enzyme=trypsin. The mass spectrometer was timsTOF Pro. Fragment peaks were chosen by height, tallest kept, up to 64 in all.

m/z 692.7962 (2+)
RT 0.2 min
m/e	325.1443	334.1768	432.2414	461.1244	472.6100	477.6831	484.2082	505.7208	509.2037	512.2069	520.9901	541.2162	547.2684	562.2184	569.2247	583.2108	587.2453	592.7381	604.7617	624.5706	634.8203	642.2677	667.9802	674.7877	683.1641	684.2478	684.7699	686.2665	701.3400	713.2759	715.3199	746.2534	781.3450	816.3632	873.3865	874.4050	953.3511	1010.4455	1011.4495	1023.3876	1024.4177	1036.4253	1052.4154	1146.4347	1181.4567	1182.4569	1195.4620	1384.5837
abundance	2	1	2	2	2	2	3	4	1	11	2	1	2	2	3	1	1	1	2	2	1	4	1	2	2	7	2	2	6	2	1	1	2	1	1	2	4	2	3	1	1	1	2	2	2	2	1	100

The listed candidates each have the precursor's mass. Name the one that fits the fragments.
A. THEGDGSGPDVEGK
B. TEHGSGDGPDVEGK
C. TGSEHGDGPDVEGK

Candidate C, TGSEHGDGPDVEGK. Count of matched b and y ions: 8 for A, 12 for B and 14 for C.

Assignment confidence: 99%
Interpreted peaks:
y4: 432.2414
y5 +D: 547.2684
y7 +GP: 701.3400
y8 +D: 816.3632
y9 +G: 873.3865
y10 +H: 1010.4455
y10²⁺: 505.7208
y13²⁺ +GSE: 642.2677
b5: 512.2069
b6 +G: 569.2247
b7 +D: 684.2478
b10 +GPD: 953.3511
b11 +V: 1052.4154
b12 +E: 1181.4567
y12-H2O²⁺: 604.7617
a5: 484.2082
a11: 1024.4177
parent: 1384.5837
b12 isotope: 1182.4569